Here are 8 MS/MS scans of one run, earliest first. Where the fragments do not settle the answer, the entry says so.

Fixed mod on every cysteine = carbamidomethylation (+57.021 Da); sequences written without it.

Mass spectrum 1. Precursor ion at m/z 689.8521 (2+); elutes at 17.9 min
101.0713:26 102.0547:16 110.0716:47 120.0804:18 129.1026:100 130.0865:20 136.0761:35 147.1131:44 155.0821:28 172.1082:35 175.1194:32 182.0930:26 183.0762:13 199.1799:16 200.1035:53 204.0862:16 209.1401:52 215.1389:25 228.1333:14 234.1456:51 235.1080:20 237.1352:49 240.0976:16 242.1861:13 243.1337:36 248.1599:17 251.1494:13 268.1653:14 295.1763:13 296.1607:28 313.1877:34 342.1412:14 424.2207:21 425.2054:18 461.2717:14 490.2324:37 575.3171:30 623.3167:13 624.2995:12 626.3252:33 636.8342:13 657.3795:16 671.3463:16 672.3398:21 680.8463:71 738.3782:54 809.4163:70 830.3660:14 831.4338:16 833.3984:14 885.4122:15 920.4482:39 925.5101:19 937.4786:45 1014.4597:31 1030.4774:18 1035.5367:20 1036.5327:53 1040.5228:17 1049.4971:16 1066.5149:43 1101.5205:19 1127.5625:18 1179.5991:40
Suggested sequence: QALEQAYNNISK - 99%
Identified fragments:
101.0713 26 a1
102.0547 16 imm. E
110.0716 47 ?
120.0804 18 ?
129.1026 100 y1-H2O
130.0865 20 y1-NH3
136.0761 35 imm. Y
147.1131 44 y1
155.0821 28 ?
172.1082 35 a2
175.1194 32 ?
182.0930 26 b2-H2O
183.0762 13 b2-NH3
199.1799 16 ?
200.1035 53 b2
204.0862 16 ?
209.1401 52 ?
215.1389 25 internal-LE-CO
228.1333 14 internal-NI
234.1456 51 y2
235.1080 20 internal-AY
237.1352 49 ?
240.0976 16 ?
242.1861 13 ?
243.1337 36 internal-LE
248.1599 17 ?
251.1494 13 ?
268.1653 14 ?
295.1763 13 b3-H2O
296.1607 28 b3-NH3
313.1877 34 b3
342.1412 14 ?
424.2207 21 b4-H2O
425.2054 18 b4-NH3
461.2717 14 y4
490.2324 37 ?
575.3171 30 y5
623.3167 13 b6-H2O
624.2995 12 b6-NH3
626.3252 33 ?
636.8342 13 ?
657.3795 16 ?
671.3463 16 ?
672.3398 21 ?
680.8463 71 precursor-H2O^2
738.3782 54 y6
809.4163 70 y7
830.3660 14 ?
831.4338 16 ?
833.3984 14 ?
885.4122 15 ?
920.4482 39 y8-NH3
925.5101 19 ?
937.4786 45 y8
1014.4597 31 b9-H2O
1030.4774 18 ?
1035.5367 20 ?
1036.5327 53 ?
1040.5228 17 ?
1049.4971 16 y9-NH3
1066.5149 43 y9
1101.5205 19 ?
1127.5625 18 ?
1179.5991 40 y10

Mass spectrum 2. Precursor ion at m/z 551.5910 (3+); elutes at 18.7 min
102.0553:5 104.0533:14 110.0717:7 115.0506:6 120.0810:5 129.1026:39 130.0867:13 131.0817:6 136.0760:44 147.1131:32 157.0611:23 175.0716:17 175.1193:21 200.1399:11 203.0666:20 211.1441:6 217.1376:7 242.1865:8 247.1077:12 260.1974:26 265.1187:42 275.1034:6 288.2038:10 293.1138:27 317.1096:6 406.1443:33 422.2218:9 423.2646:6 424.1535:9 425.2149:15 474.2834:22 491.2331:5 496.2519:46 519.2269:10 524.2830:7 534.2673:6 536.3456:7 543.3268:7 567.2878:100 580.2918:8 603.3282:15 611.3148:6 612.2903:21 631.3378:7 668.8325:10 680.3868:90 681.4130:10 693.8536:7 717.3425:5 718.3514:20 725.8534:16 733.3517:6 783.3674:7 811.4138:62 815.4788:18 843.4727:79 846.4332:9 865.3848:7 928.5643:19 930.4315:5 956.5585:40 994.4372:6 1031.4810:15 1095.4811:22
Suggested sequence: SDNLKTEM[Oxidation]DEWIR - 99%
Identified fragments:
102.0553 5 imm. E
104.0533 14 imm. M
110.0717 7 ?
115.0506 6 ?
120.0810 5 ?
129.1026 39 ?
130.0867 13 ?
131.0817 6 ?
136.0760 44 ?
147.1131 32 ?
157.0611 23 ?
175.0716 17 a2
175.1193 21 y1
200.1399 11 ?
203.0666 20 b2
211.1441 6 ?
217.1376 7 ?
242.1865 8 ?
247.1077 12 ?
260.1974 26 ?
265.1187 42 ?
275.1034 6 ?
288.2038 10 y2
293.1138 27 ?
317.1096 6 b3
406.1443 33 ?
422.2218 9 ?
423.2646 6 ?
424.1535 9 ?
425.2149 15 ?
474.2834 22 y3
491.2331 5 ?
496.2519 46 ?
519.2269 10 ?
524.2830 7 ?
534.2673 6 ?
536.3456 7 ?
543.3268 7 ?
567.2878 100 ?
580.2918 8 y9-CH4SO^2
603.3282 15 y4
611.3148 6 ?
612.2903 21 y9^2
631.3378 7 ?
668.8325 10 y10^2
680.3868 90 ?
681.4130 10 ?
693.8536 7 y11-CH4SO^2
717.3425 5 y11-NH3^2
718.3514 20 y5
725.8534 16 y11^2
733.3517 6 ?
783.3674 7 y12^2
811.4138 62 ?
815.4788 18 ?
843.4727 79 ?
846.4332 9 ?
865.3848 7 y6
928.5643 19 ?
930.4315 5 y7-CH4SO
956.5585 40 ?
994.4372 6 y7
1031.4810 15 y8-CH4SO
1095.4811 22 y8

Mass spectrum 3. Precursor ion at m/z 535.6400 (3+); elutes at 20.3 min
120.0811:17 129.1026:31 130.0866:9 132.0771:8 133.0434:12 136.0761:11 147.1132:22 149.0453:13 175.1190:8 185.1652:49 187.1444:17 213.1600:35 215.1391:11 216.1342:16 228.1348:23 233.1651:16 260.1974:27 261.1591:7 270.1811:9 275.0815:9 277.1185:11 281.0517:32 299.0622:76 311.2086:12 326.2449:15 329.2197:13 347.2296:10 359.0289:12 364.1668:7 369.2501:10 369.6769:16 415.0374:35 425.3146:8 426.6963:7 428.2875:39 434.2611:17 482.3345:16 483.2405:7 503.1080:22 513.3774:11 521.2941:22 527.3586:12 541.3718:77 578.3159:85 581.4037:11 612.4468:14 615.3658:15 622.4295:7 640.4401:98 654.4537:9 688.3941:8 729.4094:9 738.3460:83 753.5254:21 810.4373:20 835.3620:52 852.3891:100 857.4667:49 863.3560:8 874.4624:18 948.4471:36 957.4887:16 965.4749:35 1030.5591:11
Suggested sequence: SKLVLVLNCGSSSLK - 99%
Identified fragments:
120.0811 17 ?
129.1026 31 y1-H2O
130.0866 9 y1-NH3
132.0771 8 ?
133.0434 12 imm. C(cam)
136.0761 11 ?
147.1132 22 y1
149.0453 13 ?
175.1190 8 ?
185.1652 49 internal-LV-CO
187.1444 17 ?
213.1600 35 internal-LV
215.1391 11 ?
216.1342 16 b2
228.1348 23 internal-LN
233.1651 16 ?
260.1974 27 y2
261.1591 7 ?
270.1811 9 ?
275.0815 9 internal-NC
277.1185 11 ?
281.0517 32 ?
299.0622 76 ?
311.2086 12 b3-H2O
326.2449 15 internal-LVL
329.2197 13 b3
347.2296 10 y3
359.0289 12 ?
364.1668 7 ?
369.2501 10 ?
369.6769 16 y7^2
415.0374 35 ?
425.3146 8 internal-LVLV
426.6963 7 y8^2
428.2875 39 b4
434.2611 17 y4
482.3345 16 ?
483.2405 7 y9^2
503.1080 22 ?
513.3774 11 a5
521.2941 22 y5
527.3586 12 ?
541.3718 77 b5
578.3159 85 y6
581.4037 11 ?
612.4468 14 a6
615.3658 15 ?
622.4295 7 b6-H2O
640.4401 98 b6
654.4537 9 ?
688.3941 8 ?
729.4094 9 ?
738.3460 83 y7
753.5254 21 b7
810.4373 20 ?
835.3620 52 y8-NH3
852.3891 100 y8
857.4667 49 ?
863.3560 8 ?
874.4624 18 ?
948.4471 36 y9-NH3
957.4887 16 ?
965.4749 35 y9
1030.5591 11 ?

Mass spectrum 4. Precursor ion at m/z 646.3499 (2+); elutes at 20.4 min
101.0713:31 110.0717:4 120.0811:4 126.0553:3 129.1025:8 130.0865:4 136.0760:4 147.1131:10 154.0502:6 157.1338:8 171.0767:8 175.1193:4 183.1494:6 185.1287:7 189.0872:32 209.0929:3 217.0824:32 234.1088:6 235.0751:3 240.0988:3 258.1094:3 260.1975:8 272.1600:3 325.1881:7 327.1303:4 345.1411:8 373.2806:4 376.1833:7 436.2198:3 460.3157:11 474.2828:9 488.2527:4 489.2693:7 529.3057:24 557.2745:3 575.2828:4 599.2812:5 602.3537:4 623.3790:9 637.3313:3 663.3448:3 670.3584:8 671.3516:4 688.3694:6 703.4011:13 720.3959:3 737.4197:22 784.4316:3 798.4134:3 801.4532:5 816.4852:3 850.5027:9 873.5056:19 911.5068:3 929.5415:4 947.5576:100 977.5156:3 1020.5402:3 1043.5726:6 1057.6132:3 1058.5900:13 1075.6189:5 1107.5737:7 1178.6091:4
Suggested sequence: IASM[Oxidation]GLTLLNDK - 99%
Identified fragments:
101.0713 31 ?
110.0717 4 ?
120.0811 4 ?
126.0553 3 ?
129.1025 8 y1-H2O
130.0865 4 y1-NH3
136.0760 4 ?
147.1131 10 y1
154.0502 6 ?
157.1338 8 a2
171.0767 8 ?
175.1193 4 ?
183.1494 6 ?
185.1287 7 b2
189.0872 32 ?
209.0929 3 ?
217.0824 32 ?
234.1088 6 ?
235.0751 3 ?
240.0988 3 ?
258.1094 3 ?
260.1975 8 ?
272.1600 3 b3
325.1881 7 ?
327.1303 4 ?
345.1411 8 ?
373.2806 4 ?
376.1833 7 y3
436.2198 3 ?
460.3157 11 ?
474.2828 9 ?
488.2527 4 ?
489.2693 7 y4
529.3057 24 ?
557.2745 3 ?
575.2828 4 ?
599.2812 5 ?
602.3537 4 y5
623.3790 9 ?
637.3313 3 ?
663.3448 3 ?
670.3584 8 ?
671.3516 4 ?
688.3694 6 ?
703.4011 13 y6
720.3959 3 ?
737.4197 22 ?
784.4316 3 ?
798.4134 3 ?
801.4532 5 ?
816.4852 3 y7
850.5027 9 ?
873.5056 19 y8
911.5068 3 ?
929.5415 4 ?
947.5576 100 ?
977.5156 3 ?
1020.5402 3 y9
1043.5726 6 y10-CH4SO
1057.6132 3 ?
1058.5900 13 ?
1075.6189 5 ?
1107.5737 7 y10
1178.6091 4 y11
Likely co-fragmented peptide: SEQPINYSLLK (2+), giving b2 217.0824, y2 260.1975, b3 345.1411, y3 373.2806, y4 460.3157, y5 623.3790, y6 737.4197, y7 850.5027, y8 947.5576, y9 1075.6189

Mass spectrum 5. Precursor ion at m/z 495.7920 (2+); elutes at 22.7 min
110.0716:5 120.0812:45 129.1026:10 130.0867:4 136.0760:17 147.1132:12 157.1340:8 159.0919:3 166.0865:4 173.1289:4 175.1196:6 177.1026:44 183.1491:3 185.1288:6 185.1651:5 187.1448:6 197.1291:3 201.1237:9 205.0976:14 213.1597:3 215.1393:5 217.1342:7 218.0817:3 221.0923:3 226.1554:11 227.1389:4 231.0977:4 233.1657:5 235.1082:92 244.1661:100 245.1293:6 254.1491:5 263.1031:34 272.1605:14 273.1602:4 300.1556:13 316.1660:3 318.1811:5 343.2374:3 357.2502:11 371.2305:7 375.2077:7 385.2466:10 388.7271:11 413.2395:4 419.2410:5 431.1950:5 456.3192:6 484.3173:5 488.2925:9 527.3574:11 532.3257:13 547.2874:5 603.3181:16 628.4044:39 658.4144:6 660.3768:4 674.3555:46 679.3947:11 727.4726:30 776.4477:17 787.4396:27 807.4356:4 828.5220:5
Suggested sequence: DFVTAVLPK with an M+1 precursor - 90%
Identified fragments:
110.0716 5 ?
120.0812 45 imm. F
129.1026 10 y1-H2O
130.0867 4 y1-NH3
136.0760 17 ?
147.1132 12 y1
157.1340 8 ?
159.0919 3 ?
166.0865 4 ?
173.1289 4 internal-VT-CO
175.1196 6 ?
177.1026 44 ?
183.1491 3 ?
185.1288 6 ?
185.1651 5 internal-VL-CO
187.1448 6 ?
197.1291 3 ?
201.1237 9 internal-VT
205.0976 14 ?
213.1597 3 internal-VL
215.1393 5 ?
217.1342 7 ?
218.0817 3 ?
221.0923 3 ?
226.1554 11 y2-H2O
227.1389 4 y2-NH3
231.0977 4 ?
233.1657 5 ?
235.1082 92 a2
244.1661 100 y2
245.1293 6 ?
254.1491 5 internal-VTA-H2O
263.1031 34 b2
272.1605 14 internal-VTA
273.1602 4 ?
300.1556 13 ?
316.1660 3 ?
318.1811 5 ?
343.2374 3 ?
357.2502 11 y3
371.2305 7 internal-VTAV
375.2077 7 ?
385.2466 10 internal-TAVL
388.7271 11 ?
413.2395 4 ?
419.2410 5 ?
431.1950 5 ?
456.3192 6 y4
484.3173 5 ?
488.2925 9 ?
527.3574 11 y5
532.3257 13 ?
547.2874 5 ?
603.3181 16 ?
628.4044 39 y6
658.4144 6 ?
660.3768 4 ?
674.3555 46 ?
679.3947 11 ?
727.4726 30 y7
776.4477 17 ?
787.4396 27 ?
807.4356 4 ?
828.5220 5 ?
Likely co-fragmented peptide: GFIADLMPK (2+), giving b2 205.0976, b3 318.1811, y3 375.2077, y4 488.2925, y5 603.3181, y6 674.3555, y7 787.4396

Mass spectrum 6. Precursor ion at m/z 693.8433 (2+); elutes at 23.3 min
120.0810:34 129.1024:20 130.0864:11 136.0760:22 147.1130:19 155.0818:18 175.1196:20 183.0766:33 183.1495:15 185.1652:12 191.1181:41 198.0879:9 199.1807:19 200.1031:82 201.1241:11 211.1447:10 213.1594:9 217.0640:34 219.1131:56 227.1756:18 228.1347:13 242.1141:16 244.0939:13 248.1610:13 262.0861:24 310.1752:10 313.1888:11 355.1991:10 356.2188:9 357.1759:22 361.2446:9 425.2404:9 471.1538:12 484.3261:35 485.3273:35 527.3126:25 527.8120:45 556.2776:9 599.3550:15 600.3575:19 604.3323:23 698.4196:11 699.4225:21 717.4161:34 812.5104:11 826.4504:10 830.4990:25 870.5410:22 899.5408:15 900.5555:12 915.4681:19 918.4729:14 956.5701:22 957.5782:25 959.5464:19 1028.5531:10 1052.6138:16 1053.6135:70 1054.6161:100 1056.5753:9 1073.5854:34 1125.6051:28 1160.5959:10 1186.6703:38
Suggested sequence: M[Oxidation]NPIDVMFLYK - 90%
Identified fragments:
120.0810 34 imm. F
129.1024 20 y1-H2O
130.0864 11 y1-NH3
136.0760 22 imm. Y
147.1130 19 y1
155.0818 18 ?
175.1196 20 ?
183.0766 33 ?
183.1495 15 ?
185.1652 12 ?
191.1181 41 ?
198.0879 9 b2-CH4SO
199.1807 19 ?
200.1031 82 ?
201.1241 11 ?
211.1447 10 ?
213.1594 9 ?
217.0640 34 ?
219.1131 56 ?
227.1756 18 ?
228.1347 13 ?
242.1141 16 ?
244.0939 13 ?
248.1610 13 ?
262.0861 24 b2
310.1752 10 y2
313.1888 11 ?
355.1991 10 ?
356.2188 9 ?
357.1759 22 ?
361.2446 9 ?
425.2404 9 ?
471.1538 12 ?
484.3261 35 ?
485.3273 35 ?
527.3126 25 ?
527.8120 45 ?
556.2776 9 ?
599.3550 15 ?
600.3575 19 ?
604.3323 23 ?
698.4196 11 ?
699.4225 21 ?
717.4161 34 ?
812.5104 11 ?
826.4504 10 ?
830.4990 25 ?
870.5410 22 ?
899.5408 15 ?
900.5555 12 ?
915.4681 19 y7
918.4729 14 ?
956.5701 22 ?
957.5782 25 ?
959.5464 19 ?
1028.5531 10 y8
1052.6138 16 ?
1053.6135 70 ?
1054.6161 100 ?
1056.5753 9 ?
1073.5854 34 ?
1125.6051 28 y9
1160.5959 10 ?
1186.6703 38 ?

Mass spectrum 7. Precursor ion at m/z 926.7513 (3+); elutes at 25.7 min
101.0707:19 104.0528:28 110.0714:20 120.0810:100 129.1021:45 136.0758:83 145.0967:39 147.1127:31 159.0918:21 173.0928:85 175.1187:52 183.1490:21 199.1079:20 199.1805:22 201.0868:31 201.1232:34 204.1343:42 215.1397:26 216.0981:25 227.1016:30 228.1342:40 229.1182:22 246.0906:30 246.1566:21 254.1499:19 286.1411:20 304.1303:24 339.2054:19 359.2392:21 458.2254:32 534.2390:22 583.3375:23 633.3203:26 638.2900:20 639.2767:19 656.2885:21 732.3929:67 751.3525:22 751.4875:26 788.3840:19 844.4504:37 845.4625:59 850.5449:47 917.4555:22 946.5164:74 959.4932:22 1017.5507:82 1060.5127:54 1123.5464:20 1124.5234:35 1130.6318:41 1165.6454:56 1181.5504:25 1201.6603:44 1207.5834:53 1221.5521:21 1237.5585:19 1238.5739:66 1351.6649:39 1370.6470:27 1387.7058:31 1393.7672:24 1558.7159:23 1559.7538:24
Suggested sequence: TAMNPESGGVEFSTYFTDNSHFIAR - 90%
Identified fragments:
101.0707 19 ?
104.0528 28 imm. M
110.0714 20 imm. H
120.0810 100 imm. F
129.1021 45 ?
136.0758 83 imm. Y
145.0967 39 a2
147.1127 31 ?
159.0918 21 ?
173.0928 85 b2
175.1187 52 y1
183.1490 21 ?
199.1079 20 ?
199.1805 22 ?
201.0868 31 ?
201.1232 34 ?
204.1343 42 ?
215.1397 26 ?
216.0981 25 ?
227.1016 30 ?
228.1342 40 ?
229.1182 22 ?
246.0906 30 ?
246.1566 21 y2
254.1499 19 ?
286.1411 20 internal-GVE
304.1303 24 b3
339.2054 19 ?
359.2392 21 y3
458.2254 32 ?
534.2390 22 ?
583.3375 23 ?
633.3203 26 ?
638.2900 20 ?
639.2767 19 ?
656.2885 21 ?
732.3929 67 ?
751.3525 22 ?
751.4875 26 ?
788.3840 19 ?
844.4504 37 y7
845.4625 59 ?
850.5449 47 ?
917.4555 22 ?
946.5164 74 ?
959.4932 22 ?
1017.5507 82 ?
1060.5127 54 y9
1123.5464 20 ?
1124.5234 35 ?
1130.6318 41 ?
1165.6454 56 ?
1181.5504 25 ?
1201.6603 44 ?
1207.5834 53 y10
1221.5521 21 ?
1237.5585 19 ?
1238.5739 66 ?
1351.6649 39 ?
1370.6470 27 y11
1387.7058 31 ?
1393.7672 24 ?
1558.7159 23 y13
1559.7538 24 ?
Likely co-fragmented peptide: ASRPLLIVAEDVEGEALATLVVNNMR (3+), giving y7 845.4625, b8 850.5449, y8 946.5164, y9 1017.5507, y10 1130.6318, b13 1393.7672

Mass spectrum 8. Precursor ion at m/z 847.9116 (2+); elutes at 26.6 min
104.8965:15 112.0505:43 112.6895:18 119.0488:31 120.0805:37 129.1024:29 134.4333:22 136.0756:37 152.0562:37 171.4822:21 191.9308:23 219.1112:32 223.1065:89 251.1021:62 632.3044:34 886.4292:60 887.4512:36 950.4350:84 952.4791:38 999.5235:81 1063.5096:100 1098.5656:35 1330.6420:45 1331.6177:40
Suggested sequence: AFAGDAVIADNAAVM[Oxidation]SR - 60%; else something unlisted - 40%
Identified fragments:
104.8965 15 ?
112.0505 43 ?
112.6895 18 ?
119.0488 31 ?
120.0805 37 imm. F
129.1024 29 ?
134.4333 22 ?
136.0756 37 ?
152.0562 37 ?
171.4822 21 ?
191.9308 23 ?
219.1112 32 b2
223.1065 89 ?
251.1021 62 ?
632.3044 34 b7
886.4292 60 ?
887.4512 36 ?
950.4350 84 y9
952.4791 38 ?
999.5235 81 y10-CH4SO
1063.5096 100 y10
1098.5656 35 ?
1330.6420 45 y13-H2O
1331.6177 40 y13-NH3

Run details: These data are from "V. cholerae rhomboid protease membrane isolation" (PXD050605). The sample under study is from Vibrio cholerae O1 biovar El Tor str. N16961. Membrane fractions of Vibrio cholerae wild type, a glpG deletion mutant and an rssP insertion mutant were compared by label-free proteomics. The aim was to find proteins that need the rhomboid proteases GlpG or RssP for membrane localization. Conditions of this sample: strain: N16961; material: membrane fraction; fraction: gel band 10. enzyme=trypsin. Instrument | Orbitrap Fusion Lumos.